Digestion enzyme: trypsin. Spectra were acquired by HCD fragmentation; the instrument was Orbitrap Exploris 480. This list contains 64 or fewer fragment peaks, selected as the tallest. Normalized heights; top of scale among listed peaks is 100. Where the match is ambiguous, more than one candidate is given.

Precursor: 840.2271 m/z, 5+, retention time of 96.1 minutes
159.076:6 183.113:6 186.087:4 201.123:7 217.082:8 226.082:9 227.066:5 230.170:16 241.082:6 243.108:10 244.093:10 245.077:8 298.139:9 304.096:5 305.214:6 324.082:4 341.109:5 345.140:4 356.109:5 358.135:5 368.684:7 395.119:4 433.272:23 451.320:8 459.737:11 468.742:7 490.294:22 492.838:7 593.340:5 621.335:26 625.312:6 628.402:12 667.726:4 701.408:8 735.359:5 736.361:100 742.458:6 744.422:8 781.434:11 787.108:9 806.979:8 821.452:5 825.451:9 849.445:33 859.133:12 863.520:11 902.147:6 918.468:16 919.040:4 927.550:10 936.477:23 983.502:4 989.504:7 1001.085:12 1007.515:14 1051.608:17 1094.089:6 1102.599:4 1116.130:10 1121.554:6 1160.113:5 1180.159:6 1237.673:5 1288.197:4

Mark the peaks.
451.320 [y1], 492.838 [y3++], 628.402 [y5++], 742.458 [y7++], 806.979 [y8++], 863.520 [y9++], 927.550 [y10++], 1001.085 [y11++], 667.726 [y11+++], 1051.608 [y12++], 701.408 [y12+++], 1116.130 [y13++], 744.422 [y13+++], 1180.159 [y14++], 787.108 [y14+++], 1237.673 [y15++], 825.451 [y15+++], 1288.197 [y16++], 859.133 [y16+++], 902.147 [y17+++], 983.502 [y19+++], 433.272 [b1], 490.294 [b2], 621.335 [b3], 736.361 [b4], 849.445 [b5], 936.477 [b6], 1007.515 [b7], 1121.554 [b8], 919.040 [y10-NH3++], 918.468 [b6-H2O], 989.504 [b7-H2O], 593.340 [a3], 821.452 [a5], 159.076 [internal SA], 183.113 [internal LS-H2O], 186.087 [internal AN], 201.123 [internal LS], 217.082 [internal TD], 227.066 [internal DE-H2O], 243.108 [internal NQ], 244.093 [internal QD], 245.077 [internal DE], 304.096 [internal GMD], 345.140 [internal TDQ], 358.135 [internal NQD], 305.214 [whole tag]

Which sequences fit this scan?
1. [TMTpro]-QGMDLSANQDEETDQETFQLEIDRDTK[TMTpro]K[TMTpro] - confident

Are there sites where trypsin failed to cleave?
2: after R24 and K27.

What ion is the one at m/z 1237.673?
It is y15++ at m/z 1237.673: the last 15 residues (DQETFQLEIDRDTKK), charge 2+.

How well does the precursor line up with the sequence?
Calculation gives m/z 840.2273, hence an error of -0.2 ppm.

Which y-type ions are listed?
y1, y3, y5, y7, y8, y9, y10, y11, y12, y13, y14, y15, y16, y17 and y19.